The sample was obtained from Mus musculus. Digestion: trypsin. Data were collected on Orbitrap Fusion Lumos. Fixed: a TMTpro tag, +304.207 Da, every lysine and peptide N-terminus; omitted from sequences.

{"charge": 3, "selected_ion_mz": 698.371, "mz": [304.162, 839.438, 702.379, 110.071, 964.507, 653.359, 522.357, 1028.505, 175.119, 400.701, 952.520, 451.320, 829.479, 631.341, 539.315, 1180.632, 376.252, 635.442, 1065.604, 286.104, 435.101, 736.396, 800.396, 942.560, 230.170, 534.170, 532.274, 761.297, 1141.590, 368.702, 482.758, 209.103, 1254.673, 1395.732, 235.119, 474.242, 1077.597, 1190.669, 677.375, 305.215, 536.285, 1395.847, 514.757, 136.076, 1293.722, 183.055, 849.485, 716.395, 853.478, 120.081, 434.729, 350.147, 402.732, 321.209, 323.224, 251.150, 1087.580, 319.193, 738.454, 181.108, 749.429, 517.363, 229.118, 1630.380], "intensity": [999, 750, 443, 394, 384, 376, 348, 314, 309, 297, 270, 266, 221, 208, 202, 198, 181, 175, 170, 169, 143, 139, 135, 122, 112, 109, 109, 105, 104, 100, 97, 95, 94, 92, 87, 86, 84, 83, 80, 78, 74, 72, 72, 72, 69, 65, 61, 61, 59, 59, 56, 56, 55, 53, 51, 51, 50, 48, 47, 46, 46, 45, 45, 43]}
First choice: AYNM[Oxidation]LDIIHAVIDER
Estimated confidence: 99%
Alternative assignments: nothing close
Chemical formula: C86[13C]7H150N22[15N]2O28S | Calculated mass: 2092.0948 Da | Matched intensity: 64% | Backbone bonds with an ion: 13 of 14 | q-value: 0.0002 | Protein: Propionyl-CoA carboxylase beta chain, mitochondrial (Pccb, Q99MN9) | Position in protein: 315-329 | Protein's organism: Mus musculus | Neutral mass: 2092.091 Da | Residues whose order the peaks leave open: I12-D13
Fragment annotation:
- 175.12: y1
- 304.16: y2
- 532.27: y4
- 631.34: y5
- 702.38: y6
- 839.44: y7
- 952.52: y8
- 1065.60: y9
- 1180.63: y10
- 1293.72: y11
- 376.25: b1
- 539.32: b2
- 653.36: b3
- 800.40: b4
- 1028.51: b6
- 1141.59: b7
- 1254.67: b8
- 736.40: b4-CH4SO
- 849.49: b5-CH4SO
- 964.51: b6-CH4SO
- 1077.60: b7-CH4SO
- 1190.67: b8-CH4SO
- 181.11: internal-HA-CO
- 209.10: internal-HA
- 229.12: internal-LD
- 251.15: internal-IH
- 110.07: immonium H
- 136.08: immonium Y
- 305.22: whole tag